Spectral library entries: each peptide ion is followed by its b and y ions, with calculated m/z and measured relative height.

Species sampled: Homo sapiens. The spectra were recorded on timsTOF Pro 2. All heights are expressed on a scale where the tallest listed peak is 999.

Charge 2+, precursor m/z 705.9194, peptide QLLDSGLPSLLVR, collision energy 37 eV
(242.150) 382 = b2
(355.234) 368 = b3
(387.271) 348 = y3
(470.261) 261 = b4
(500.355) 463 = y4
(684.440) 999 = y6
(727.398) 396 = b7
(797.524) 331 = y7
(854.546) 365 = y8
(941.578) 370 = y9
(1056.605) 286 = y10
(1169.689) 354 = y11

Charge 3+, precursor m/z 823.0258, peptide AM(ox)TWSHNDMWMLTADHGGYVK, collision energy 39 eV
(219.080) 142 = b2
(320.127) 239 = b3
(474.233) 818 = y9²⁺
(523.287) 456 = y5
(530.775) 572 = y10²⁺
(596.295) 889 = y11²⁺
(638.747) 472 = b10²⁺
(660.346) 588 = y6
(689.335) 743 = y12²⁺
(704.268) 165 = b11²⁺
(730.298) 291 = b6
(760.810) 430 = b12²⁺
(775.373) 349 = y7
(844.341) 262 = b7
(846.410) 369 = y8
(869.390) 999 = y15²⁺
(937.919) 760 = y16²⁺
(947.458) 414 = y9
(959.368) 378 = b8
(972.895) 340 = b16²⁺
(981.435) 288 = y17²⁺
(1060.542) 359 = y10
(1090.408) 301 = b9
(1111.448) 576 = b19²⁺
(1124.999) 475 = y19²⁺
(1191.583) 404 = y11
(1276.487) 259 = b10
(1407.528) 356 = b11

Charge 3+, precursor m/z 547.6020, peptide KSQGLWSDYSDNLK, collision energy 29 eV
(401.214) 400 = b4
(489.267) 481 = y4
(514.298) 637 = b5
(576.299) 999 = y5
(700.378) 492 = b6
(739.362) 403 = y6
(854.389) 592 = y7
(902.437) 292 = b8
(941.421) 426 = y8
(1065.500) 204 = b9

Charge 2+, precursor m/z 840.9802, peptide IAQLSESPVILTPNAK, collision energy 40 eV
(313.187) 862 = b3
(332.193) 724 = y3
(426.271) 540 = b4
(429.246) 583 = y4
(513.303) 948 = b5
(530.293) 999 = y5
(642.346) 193 = b6
(643.377) 540 = y6
(729.378) 579 = b7
(756.461) 832 = y7
(952.583) 390 = y9
(1039.615) 913 = y10
(1151.667) 643 = b11
(1168.657) 300 = y11
(1255.689) 858 = y12
(1368.773) 369 = y13

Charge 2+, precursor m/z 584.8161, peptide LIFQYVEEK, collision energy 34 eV
(227.175) 410 = b2
(276.155) 420 = y2
(405.198) 633 = y3
(504.266) 469 = y4
(667.330) 889 = y5
(764.434) 169 = b6
(795.388) 459 = y6
(942.457) 999 = y7
(1022.519) 276 = b8
(1055.541) 298 = y8

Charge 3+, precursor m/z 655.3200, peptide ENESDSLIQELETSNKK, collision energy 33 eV
(373.135) 476 = b3
(389.251) 513 = y3
(474.753) 629 = y8²⁺
(476.283) 860 = y4
(538.783) 999 = y9²⁺
(595.325) 513 = y10²⁺
(651.867) 587 = y11²⁺
(695.383) 879 = y12²⁺
(706.373) 652 = y6
(752.896) 259 = y13²⁺
(775.310) 301 = b7
(796.412) 851 = y14²⁺
(819.457) 486 = y7
(860.934) 703 = y15²⁺
(948.500) 389 = y8
(1076.558) 361 = y9
(1189.642) 435 = y10

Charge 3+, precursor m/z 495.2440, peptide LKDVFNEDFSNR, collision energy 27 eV
(242.186) 847 = b2
(289.162) 591 = y2
(319.648) 999 = y5²⁺
(357.213) 521 = b3
(376.194) 825 = y3
(456.282) 860 = b4
(523.262) 487 = y4
(603.350) 452 = b5
(638.289) 721 = y5
(717.393) 226 = b6
(846.436) 308 = b7
(881.375) 395 = y7
(961.463) 669 = b8

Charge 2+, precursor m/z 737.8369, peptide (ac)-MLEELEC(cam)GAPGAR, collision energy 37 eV
(400.230) 647 = y4
(528.289) 148 = y6
(545.228) 449 = b4
(658.312) 999 = b5
(688.320) 662 = y7
(787.354) 306 = b6
(817.362) 566 = y8
(930.446) 719 = y9
(947.385) 749 = b7
(1301.615) 382 = y12